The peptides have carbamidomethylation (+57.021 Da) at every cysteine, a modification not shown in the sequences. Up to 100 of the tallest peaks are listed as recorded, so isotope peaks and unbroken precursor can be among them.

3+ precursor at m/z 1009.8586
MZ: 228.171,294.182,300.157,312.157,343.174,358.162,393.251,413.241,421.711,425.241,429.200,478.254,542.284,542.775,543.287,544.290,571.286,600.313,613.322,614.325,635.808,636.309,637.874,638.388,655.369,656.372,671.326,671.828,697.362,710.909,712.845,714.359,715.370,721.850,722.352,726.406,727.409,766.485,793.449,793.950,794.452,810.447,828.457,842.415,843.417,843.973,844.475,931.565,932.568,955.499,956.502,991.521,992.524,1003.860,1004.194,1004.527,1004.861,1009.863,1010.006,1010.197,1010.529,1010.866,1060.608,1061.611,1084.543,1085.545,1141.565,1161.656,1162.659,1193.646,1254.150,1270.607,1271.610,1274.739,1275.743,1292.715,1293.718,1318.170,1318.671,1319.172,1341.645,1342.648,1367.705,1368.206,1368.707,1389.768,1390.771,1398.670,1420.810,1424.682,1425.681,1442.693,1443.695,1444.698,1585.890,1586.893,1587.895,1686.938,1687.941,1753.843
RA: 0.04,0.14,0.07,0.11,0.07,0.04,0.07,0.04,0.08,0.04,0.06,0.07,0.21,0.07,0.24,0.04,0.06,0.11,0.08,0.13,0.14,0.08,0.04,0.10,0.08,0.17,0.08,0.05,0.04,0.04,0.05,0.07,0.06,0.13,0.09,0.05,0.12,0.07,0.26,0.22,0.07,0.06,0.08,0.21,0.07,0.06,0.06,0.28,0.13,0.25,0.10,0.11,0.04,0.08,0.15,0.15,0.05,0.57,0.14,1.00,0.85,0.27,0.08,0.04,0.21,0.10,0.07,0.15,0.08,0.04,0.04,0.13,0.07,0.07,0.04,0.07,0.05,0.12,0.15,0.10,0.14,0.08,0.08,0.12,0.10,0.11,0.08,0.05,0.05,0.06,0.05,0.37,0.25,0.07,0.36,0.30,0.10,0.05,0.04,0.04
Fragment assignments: 294.182 [y2+ +KF]; 393.251 [y3+ +V]; 931.565 [y8+]; 1060.608 [y9+ +E]; 1161.656 [y10+ +T]; 1274.739 [y11+ +L]; 637.874 [y11++]; 1389.768 [y12+ +N[Deamidated]]; 1585.890 [y14+ +PV]; 793.449 [y14++]; 1686.938 [y15+ +T]; 843.973 [y15++]; 343.174 [b3+ +RAD]; 600.313 [b6+ +GTV]; 714.359 [b7+ +N]; 842.415 [b8+ +Q]; 421.711 [b8++]; 955.499 [b9+ +I]; 478.254 [b9++]; 1084.543 [b10+ +E]; 542.775 [b10++]; 1141.565 [b11+ +G]; 571.286 [b11++]; 1270.607 [b12+ +E]; 635.808 [b12++]; 1341.645 [b13+ +A]; 671.326 [b13++]; 1442.693 [b14+ +T]; 721.850 [b14++]; 1753.843 [b17+ +PVN[Deamidated]]; 1318.170 [b25++]; 1367.705 [b26++ +V]; 1424.682 [b14-H2O+]; 712.845 [b14-H2O++]; 1003.860 [p-H2O+++]; 1009.863 [p+++]; 228.171 [int. VK]; 300.157 [int. IEG]; 312.157 [int. PVN[Deamidated]]; 425.241 [int. PVN[Deamidated]L]; 429.200 [int. IEGE]; 638.388 [int. PAKLEV]; 636.309 [b12++ 13C]; 671.828 [b13++ 13C]; 722.352 [b14++ 13C]; 793.950 [y14++ 13C]; 794.452 [y14++ 13C2]; 843.417 [b8+ 13C]; 844.475 [y15++ 13C]; 932.568 [y8+ 13C]; 956.502 [b9+ 13C]; 1004.194 [p-H2O+++ 13C]; 1004.527 [p-H2O+++ 13C2]; 1004.861 [p-H2O+++ 13C3]; 1010.197 [p+++ 13C]; 1010.529 [p+++ 13C2]; 1010.866 [p+++ 13C3]; 1061.611 [y9+ 13C]; 1085.545 [b10+ 13C]; 1162.659 [y10+ 13C]; 1271.610 [b12+ 13C]; 1275.743 [y11+ 13C]; 1318.671 [b25++ 13C]; 1319.172 [b25++ 13C2]; 1342.648 [b13+ 13C]; 1368.206 [b26++ 13C]; 1368.707 [b26++ 13C2]; 1390.771 [y12+ 13C]; 1425.681 [b14-H2O+ 13C]; 1443.695 [b14+ 13C]; 1444.698 [b14+ 13C2]; 1586.893 [y14+ 13C]; 1587.895 [y14+ 13C2]; 1687.941 [y15+ 13C]
Peptide call: RADGTVNQIEGEATPVN[Deamidated]LTEPAKLEVKF
Match probability: 99%
Next best: n/a
Mods: deamidation on N17
Elemental formula: C132H215N35O46
Matched intensity: 83%
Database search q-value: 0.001
Protein's organism: Homo sapiens
Residues the ladder does not order: R1-D3, G4-V6, P15-V16, P21-E25, K27-F28

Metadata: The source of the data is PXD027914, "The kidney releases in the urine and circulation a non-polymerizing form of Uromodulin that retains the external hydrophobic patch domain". The sample analysed here came from Homo sapiens. Sample details: method: Orbitrap Fusion Lumos, chymotrypsin digest, EThcD. The digestion used chymotrypsin. Fragmentation used: HCD.